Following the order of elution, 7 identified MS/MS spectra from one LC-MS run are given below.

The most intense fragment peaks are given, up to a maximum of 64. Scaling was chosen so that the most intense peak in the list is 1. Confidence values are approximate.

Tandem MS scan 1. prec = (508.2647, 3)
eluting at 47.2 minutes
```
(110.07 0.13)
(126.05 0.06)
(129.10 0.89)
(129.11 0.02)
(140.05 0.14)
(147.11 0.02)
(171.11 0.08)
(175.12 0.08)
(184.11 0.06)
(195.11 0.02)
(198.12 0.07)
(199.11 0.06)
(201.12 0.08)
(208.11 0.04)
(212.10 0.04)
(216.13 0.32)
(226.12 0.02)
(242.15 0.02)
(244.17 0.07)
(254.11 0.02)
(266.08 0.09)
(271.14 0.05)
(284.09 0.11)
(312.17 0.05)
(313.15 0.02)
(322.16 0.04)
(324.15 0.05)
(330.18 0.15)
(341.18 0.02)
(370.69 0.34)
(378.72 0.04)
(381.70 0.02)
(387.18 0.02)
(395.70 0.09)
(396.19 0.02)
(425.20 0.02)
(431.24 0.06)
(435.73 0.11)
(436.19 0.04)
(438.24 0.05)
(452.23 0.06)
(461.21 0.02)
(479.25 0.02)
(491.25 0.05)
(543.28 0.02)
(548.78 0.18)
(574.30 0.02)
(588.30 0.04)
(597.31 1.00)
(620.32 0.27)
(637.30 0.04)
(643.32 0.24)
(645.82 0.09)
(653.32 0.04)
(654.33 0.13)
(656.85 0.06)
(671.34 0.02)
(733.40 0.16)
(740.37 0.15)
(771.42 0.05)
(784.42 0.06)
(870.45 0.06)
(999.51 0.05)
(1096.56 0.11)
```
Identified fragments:
* 175.12 = y1 +R
* 436.19 = y3 +TC(+57.02)
* 620.32 = y5 +IA
* 733.40 = y6 +L
* 870.45 = y7 +H
* 435.73 = y7^2+
* 999.51 = y8 +E
* 1096.56 = y9 +P
* 548.78 = y9^2+
* 597.31 = y10^2+ +P
* 654.33 = y11^2+ +N
* 479.25 = y12^3+ +K
* 216.13 = b2 +SK
* 330.18 = b3 +N
* 653.32 = b6 +PPE
* 395.70 = b7^2+ +H
* 452.23 = b8^2+ +L
* 491.25 = y8-18^2+
* 588.30 = y10-18^2+
* 645.82 = y11-17^2+
* 198.12 = b2-18
* 199.11 = b2-17
* 312.17 = b3-18
* 313.15 = b3-17
* 387.18 = b7-17^2+
* 184.11 = int NP-28
* 195.11 = int PP
* 212.10 = int NP
* 324.15 = int PPE
* 461.21 = int PPEH
* 574.30 = int PPEHL
* 110.07 = imm. H
* 129.11 = imm. R
Best match: SKNPPEHLIATC(+57.02)R (firm, 99%)
Error: +0.0 ppm
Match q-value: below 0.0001

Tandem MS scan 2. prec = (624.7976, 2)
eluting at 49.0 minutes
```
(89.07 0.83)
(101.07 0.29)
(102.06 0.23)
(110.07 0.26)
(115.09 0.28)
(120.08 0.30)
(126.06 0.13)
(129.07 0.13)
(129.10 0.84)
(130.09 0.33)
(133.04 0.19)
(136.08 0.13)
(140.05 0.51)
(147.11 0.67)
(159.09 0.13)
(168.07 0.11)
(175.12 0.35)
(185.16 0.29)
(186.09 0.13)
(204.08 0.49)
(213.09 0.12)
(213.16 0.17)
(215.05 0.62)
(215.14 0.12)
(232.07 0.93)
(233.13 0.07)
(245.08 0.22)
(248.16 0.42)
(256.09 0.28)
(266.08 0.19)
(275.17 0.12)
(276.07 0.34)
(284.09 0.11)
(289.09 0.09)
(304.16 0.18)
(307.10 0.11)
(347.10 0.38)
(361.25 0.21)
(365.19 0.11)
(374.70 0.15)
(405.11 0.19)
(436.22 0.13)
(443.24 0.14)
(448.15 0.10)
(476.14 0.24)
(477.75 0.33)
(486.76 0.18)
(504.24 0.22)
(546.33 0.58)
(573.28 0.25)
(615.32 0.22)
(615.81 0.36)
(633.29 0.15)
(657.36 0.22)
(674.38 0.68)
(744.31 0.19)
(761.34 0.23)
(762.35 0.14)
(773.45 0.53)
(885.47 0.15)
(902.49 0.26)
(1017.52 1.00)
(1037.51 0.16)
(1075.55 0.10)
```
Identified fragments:
* 147.11 = y1 +K
* 248.16 = y2 +T
* 361.25 = y3 +I
* 546.33 = y5 +GQ
* 674.38 = y6 +Q
* 773.45 = y7 +V
* 902.49 = y8 +E
* 1017.52 = y9 +D
* 232.07 = b2 +AC(+57.02)
* 347.10 = b3 +D
* 476.14 = b4 +E
* 129.10 = y1-18
* 130.09 = y1-17
* 657.36 = y6-17
* 885.47 = y8-17
* 443.24 = y8-17^2+
* 204.08 = a2
* 448.15 = a4
* 405.11 = int C(+57.02)DE
* 101.07 = imm. Q
* 102.06 = imm. E
* 133.04 = imm. C(cam)
Best match: AC(+57.02)DEVQGQITK (firm, 99%)
Error: -0.8 ppm
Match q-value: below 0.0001

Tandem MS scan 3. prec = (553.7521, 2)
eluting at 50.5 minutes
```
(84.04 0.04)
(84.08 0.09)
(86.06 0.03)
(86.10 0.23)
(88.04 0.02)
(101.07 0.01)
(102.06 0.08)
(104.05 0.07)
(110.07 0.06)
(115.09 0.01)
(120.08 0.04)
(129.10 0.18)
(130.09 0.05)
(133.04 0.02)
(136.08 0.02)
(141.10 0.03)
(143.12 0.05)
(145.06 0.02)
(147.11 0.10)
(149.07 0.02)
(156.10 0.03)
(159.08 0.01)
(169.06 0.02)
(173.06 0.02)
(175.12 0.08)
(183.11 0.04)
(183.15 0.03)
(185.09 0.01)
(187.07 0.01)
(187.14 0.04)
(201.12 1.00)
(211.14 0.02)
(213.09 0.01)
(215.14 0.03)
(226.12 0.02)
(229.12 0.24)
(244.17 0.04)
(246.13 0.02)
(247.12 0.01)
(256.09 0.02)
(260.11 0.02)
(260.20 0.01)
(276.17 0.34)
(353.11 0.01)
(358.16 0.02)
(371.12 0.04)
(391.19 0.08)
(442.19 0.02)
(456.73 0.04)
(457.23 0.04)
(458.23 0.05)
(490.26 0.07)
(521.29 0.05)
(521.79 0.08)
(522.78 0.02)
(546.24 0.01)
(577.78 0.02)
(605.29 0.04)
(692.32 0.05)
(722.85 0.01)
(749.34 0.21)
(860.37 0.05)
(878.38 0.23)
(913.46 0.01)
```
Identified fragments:
* 175.12 = y1 +R
* 276.17 = y2 +T
* 391.19 = y3 +D
* 490.26 = y4 +V
* 605.29 = y5 +D
* 692.32 = y6 +S
* 749.34 = y7 +G
* 878.38 = y8 +E
* 229.12 = b2 +DI
* 358.16 = b3 +E
* 860.37 = y8-18
* 88.04 = a1
* 201.12 = a2
* 145.06 = int GS
* 159.08 = int EG-28
* 169.06 = int EG-18
* 187.07 = int EG
* 84.04 = imm. E-18
* 86.10 = imm. L/I
* 102.06 = imm. E
Best match: DIEGSDVDTR (firm, 99%)
Error: +0.8 ppm
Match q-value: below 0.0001

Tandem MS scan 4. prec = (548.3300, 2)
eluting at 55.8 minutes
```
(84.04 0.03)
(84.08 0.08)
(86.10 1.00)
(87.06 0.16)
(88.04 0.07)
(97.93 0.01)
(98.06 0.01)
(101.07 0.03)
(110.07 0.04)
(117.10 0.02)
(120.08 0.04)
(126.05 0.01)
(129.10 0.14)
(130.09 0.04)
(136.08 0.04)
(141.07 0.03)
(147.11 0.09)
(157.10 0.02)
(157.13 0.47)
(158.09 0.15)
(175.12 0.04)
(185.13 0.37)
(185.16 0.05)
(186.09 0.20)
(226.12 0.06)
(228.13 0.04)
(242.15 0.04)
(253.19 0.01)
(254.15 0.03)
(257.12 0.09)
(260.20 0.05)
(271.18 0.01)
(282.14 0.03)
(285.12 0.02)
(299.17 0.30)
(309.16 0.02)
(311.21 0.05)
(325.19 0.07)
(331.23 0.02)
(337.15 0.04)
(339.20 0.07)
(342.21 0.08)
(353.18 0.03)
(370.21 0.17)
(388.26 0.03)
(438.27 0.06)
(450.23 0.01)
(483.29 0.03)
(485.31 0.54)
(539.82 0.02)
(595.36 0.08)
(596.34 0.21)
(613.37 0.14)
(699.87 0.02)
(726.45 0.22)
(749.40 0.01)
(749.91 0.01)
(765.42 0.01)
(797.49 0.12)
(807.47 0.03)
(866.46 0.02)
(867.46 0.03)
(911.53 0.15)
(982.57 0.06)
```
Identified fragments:
* 147.11 = y1 +K
* 260.20 = y2 +I
* 331.23 = y3 +A
* 388.26 = y4 +G
* 485.31 = y5 +P
* 613.37 = y6 +Q
* 726.45 = y7 +I
* 797.49 = y8 +A
* 911.53 = y9 +N
* 982.57 = y10 +A
* 185.13 = b2 +LA
* 299.17 = b3 +N
* 370.21 = b4 +A
* 483.29 = b5 +I
* 765.42 = b8 +QPG
* 129.10 = y1-18
* 130.09 = y1-17
* 596.34 = y6-17
* 282.14 = b3-17
* 353.18 = b4-17
* 157.13 = a2
* 271.18 = a3
* 342.21 = a4
* 539.82 = precursor-17^2+
* 158.09 = int AN-28
* 186.09 = int AN
* 226.12 = int QP
* 242.15 = int IQ
* 257.12 = int ANA
* 339.20 = int IQP
* 84.04 = imm. Q-17
* 84.08 = imm. K-17
* 86.10 = imm. L/I
* 87.06 = imm. N
* 101.07 = imm. Q
Best match: LANAIQPGAIK (firm, 99%)
Error: +0.6 ppm
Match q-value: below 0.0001

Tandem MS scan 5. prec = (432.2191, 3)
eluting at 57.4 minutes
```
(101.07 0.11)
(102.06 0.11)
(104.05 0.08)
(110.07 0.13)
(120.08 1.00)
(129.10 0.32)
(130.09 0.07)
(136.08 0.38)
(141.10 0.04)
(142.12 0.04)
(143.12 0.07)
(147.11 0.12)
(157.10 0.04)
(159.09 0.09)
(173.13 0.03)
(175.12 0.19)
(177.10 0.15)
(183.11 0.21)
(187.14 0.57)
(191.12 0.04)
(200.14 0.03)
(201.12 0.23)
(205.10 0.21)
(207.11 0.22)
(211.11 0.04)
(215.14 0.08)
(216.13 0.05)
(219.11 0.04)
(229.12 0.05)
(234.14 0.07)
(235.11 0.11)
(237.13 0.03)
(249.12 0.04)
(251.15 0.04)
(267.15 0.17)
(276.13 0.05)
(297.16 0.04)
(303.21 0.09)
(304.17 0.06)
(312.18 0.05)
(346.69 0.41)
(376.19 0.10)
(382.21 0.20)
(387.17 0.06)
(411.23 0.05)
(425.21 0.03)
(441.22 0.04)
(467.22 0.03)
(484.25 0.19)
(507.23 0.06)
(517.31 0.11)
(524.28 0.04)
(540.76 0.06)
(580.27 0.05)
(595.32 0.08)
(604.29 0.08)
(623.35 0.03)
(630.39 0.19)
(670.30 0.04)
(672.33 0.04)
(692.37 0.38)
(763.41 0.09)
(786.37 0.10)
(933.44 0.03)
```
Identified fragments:
* 147.11 = y1 +K
* 234.14 = y2 +S
* 672.33 = y6
* 786.37 = y7 +N
* 933.44 = y8 +F
* 467.22 = y8^2+
* 540.76 = y9^2+ +F
* 215.14 = b2 +TI
* 129.10 = y1-18
* 130.09 = y1-17
* 216.13 = y2-18
* 187.14 = a2
* 110.07 = imm. H
* 120.08 = imm. F
Best match: TIFFNSHDVSK (firm, 99%)
Error: +0.1 ppm
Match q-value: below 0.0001

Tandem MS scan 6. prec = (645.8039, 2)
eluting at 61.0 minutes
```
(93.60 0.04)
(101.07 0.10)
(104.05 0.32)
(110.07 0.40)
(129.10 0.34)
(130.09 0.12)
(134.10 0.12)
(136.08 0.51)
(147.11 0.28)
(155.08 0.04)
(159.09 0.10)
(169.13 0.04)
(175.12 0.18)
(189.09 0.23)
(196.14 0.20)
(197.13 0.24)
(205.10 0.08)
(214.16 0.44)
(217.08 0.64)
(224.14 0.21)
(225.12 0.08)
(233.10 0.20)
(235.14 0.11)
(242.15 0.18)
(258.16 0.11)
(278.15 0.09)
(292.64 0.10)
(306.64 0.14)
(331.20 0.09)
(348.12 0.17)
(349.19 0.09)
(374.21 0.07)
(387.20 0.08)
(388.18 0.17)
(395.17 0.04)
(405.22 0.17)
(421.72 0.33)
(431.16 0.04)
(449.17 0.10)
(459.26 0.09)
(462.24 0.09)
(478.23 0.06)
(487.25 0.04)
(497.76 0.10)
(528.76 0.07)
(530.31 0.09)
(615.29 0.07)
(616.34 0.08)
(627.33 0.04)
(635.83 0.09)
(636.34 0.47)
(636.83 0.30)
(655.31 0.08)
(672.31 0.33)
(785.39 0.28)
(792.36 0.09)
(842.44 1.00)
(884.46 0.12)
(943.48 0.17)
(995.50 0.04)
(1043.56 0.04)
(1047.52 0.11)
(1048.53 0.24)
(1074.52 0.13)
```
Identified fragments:
* 175.12 = y1 +R
* 374.21 = y3 +AQ
* 616.34 = y5 +EL
* 842.44 = y7 +PE
* 421.72 = y7^2+
* 943.48 = y8 +T
* 1074.52 = y9 +M
* 217.08 = b2 +SE
* 348.12 = b3 +M
* 449.17 = b4 +T
* 528.76 = y9-18^2+
* 431.16 = b4-18
* 189.09 = a2
* 101.07 = imm. Q
* 104.05 = imm. M
Best match: SEMTPEELAQR (firm, 99%)
Error: +0.8 ppm
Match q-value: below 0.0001
Looks chimeric with: QLYVLGHEAMK (2+), giving y1 147.11, b2 242.15, y2 278.15, y3 349.19, b3 405.22, y4 478.23, y5 615.29, y7 785.39, y8 884.46, y9 1047.52

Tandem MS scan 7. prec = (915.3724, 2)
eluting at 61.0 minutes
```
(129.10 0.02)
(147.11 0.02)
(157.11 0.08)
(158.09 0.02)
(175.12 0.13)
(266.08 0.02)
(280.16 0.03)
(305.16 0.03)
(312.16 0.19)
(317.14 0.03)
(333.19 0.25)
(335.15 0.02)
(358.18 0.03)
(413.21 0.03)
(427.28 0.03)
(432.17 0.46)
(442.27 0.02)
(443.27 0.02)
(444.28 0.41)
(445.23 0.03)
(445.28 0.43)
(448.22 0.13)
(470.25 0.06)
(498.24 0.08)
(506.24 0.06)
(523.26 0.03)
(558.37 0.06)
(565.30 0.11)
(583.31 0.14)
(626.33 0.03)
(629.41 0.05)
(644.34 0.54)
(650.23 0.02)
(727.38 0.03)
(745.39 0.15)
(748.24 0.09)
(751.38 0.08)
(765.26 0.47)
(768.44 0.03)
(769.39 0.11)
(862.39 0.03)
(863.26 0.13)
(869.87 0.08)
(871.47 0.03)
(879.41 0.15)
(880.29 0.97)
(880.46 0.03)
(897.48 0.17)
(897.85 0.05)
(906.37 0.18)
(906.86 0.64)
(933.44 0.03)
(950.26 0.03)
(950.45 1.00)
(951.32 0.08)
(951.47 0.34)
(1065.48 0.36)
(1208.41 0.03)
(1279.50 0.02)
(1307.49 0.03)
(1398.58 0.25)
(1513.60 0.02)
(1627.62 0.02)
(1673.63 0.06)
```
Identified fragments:
* 175.12 = y1 +R
* 523.26 = y5
* 879.41 = y8 +PC(+57.02)V
* 950.45 = y9 +A
* 1065.48 = y10 +D
* 1398.58 = y13 +SMD
* 1513.60 = y14 +D
* 1673.63 = y15 +C(+57.02)
* 317.14 = b2 +RC(+57.02)
* 432.17 = b3 +D
* 650.23 = b5 +SM
* 765.26 = b6 +D
* 880.29 = b7 +D
* 951.32 = b8 +A
* 1208.41 = b10 +PC(+57.02)
* 1307.49 = b11 +V
* 157.11 = y1-18
* 158.09 = y1-17
* 305.16 = y2-17
* 506.24 = y5-17
* 862.39 = y8-17
* 748.24 = b6-17
* 863.26 = b7-17
* 906.37 = precursor-18^2+
* 906.86 = precursor-17^2+
Best match: RC(+57.02)DSMDDAPC(+57.02)VGGSFR (firm, 99%)
Error: +0.6 ppm
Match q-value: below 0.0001

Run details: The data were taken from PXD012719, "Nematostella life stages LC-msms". Species sampled: Nematostella vectensis. enzyme=trypsin. How were the spectra acquired? On Q Exactive, using HCD.